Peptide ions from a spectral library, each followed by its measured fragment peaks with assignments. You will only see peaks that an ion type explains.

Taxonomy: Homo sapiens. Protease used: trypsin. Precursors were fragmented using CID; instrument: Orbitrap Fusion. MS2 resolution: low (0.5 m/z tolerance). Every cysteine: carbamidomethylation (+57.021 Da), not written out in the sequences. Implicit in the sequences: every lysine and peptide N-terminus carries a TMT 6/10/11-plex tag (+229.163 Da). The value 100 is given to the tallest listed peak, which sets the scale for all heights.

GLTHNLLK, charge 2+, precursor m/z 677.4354
376.3,95 [y1]
489.3,36 [y2]
501.4,36 [b3]
668.2,100 [p-H2O²⁺]
716.5,50 [y4]
752.4,34 [b5]
853.5,50 [y5]
865.5,34 [b6]
954.6,35 [y6]
978.5,51 [b7]
Posterior probability: 0.99

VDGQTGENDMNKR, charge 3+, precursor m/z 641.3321
389.2,100 [y4²⁺]
444.3,36 [b2]
503.8,28 [y6²⁺]
597.1,14 [y8²⁺]
629.4,27 [b4]
635.7,35 [p-H2O³⁺]
739.7,52 [y11²⁺]
797.3,14 [y12²⁺]
874.7,19 [b12²⁺]
1145.4,20 [b9]
1146.4,11 [b9 13C]
Posterior probability: 0.99

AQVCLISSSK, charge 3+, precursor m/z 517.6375
376.2,77 [y1]
401.4,34 [b5²⁺]
457.7,100 [b6²⁺]
463.2,39 [y2]
464.1,15 [y2 13C]
492.3,21 [b7-H2O²⁺]
501.3,89 [b7²⁺]
536.0,34 [b8-H2O²⁺]
550.4,22 [y3]
579.3,65 [b9-H2O²⁺]
588.3,38 [b9²⁺]
637.4,44 [y4]
801.4,26 [b5]
802.5,15 [b5 13C]
Posterior probability: 0.99

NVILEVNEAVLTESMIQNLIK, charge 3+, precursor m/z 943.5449
376.3,46 [y1]
377.2,7 [y1 13C]
489.4,18 [y2]
602.4,4 [y3]
655.9,5 [b10²⁺]
712.5,9 [b11²⁺]
716.5,12 [y4]
763.2,7 [b12²⁺]
798.4,4 [b5]
818.6,5 [b13-H2O²⁺]
844.6,12 [y5]
897.5,5 [b6]
927.7,14 [b15-H2O²⁺]
993.3,11 [b16²⁺]
1170.9,100 [b19²⁺]
1175.8,4 [y8]
1227.4,54 [b20²⁺]
1310.8,15 [b10]
1311.8,7 [b10 13C]
1423.9,8 [b11]
Posterior probability: 0.99